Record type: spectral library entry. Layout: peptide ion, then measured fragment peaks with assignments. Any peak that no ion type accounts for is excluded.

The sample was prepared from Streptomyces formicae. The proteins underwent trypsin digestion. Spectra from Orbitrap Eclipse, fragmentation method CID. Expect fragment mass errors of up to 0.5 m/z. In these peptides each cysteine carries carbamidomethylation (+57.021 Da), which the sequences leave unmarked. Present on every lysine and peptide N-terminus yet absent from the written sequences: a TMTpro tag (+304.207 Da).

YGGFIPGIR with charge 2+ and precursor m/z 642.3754
425.27 36 y4-17
440.32 6 a1
442.35 32 y4
468.31 32 b1
525.27 8 b2
555.37 5 y5
582.28 3 b3
633.44 16 precursor-18^2+
702.43 4 y6
729.41 24 b4
759.40 6 y7
814.50 8 a5
816.51 52 y8
817.42 4 y8 iso1
842.50 100 b5
996.53 10 b7
1081.57 4 a8
1109.64 23 b8
Probability correct: 99%